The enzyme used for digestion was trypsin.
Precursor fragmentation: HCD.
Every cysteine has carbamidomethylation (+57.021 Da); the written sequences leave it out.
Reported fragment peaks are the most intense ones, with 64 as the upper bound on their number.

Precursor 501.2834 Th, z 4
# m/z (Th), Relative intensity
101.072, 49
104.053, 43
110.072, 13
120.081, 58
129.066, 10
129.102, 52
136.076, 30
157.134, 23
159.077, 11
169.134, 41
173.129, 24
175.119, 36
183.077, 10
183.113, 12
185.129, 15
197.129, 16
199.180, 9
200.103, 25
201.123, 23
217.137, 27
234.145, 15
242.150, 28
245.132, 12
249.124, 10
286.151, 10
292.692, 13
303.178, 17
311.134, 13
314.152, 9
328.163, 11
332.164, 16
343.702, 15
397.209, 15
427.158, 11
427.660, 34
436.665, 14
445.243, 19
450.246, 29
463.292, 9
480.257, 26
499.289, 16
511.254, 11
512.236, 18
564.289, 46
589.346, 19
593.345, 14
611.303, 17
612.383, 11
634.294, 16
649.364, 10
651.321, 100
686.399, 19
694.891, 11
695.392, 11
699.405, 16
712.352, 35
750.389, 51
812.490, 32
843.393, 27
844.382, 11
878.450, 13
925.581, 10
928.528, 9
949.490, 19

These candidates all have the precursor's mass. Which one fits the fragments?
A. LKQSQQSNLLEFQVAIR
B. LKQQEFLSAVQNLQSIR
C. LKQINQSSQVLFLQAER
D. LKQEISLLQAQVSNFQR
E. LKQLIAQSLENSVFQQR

D = LKQEISLLQAQVSNFQR.

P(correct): 99%
Ion assignments: 651.321 is y5; 120.081 is Imm-F; 750.389 is y6; 101.072 is Imm-Q; 564.289 is y4; 175.119 is y1; 812.490 is b7; 450.246 is y3; 949.490 is y8; 303.178 is y2; 634.294 is y5-NH3; 499.289 is b4; 699.405 is b6; 878.450 is y7; 328.163 is internal-QAQ; 925.581 is b8; 286.151 is y2-NH3; 463.292 is b8^2+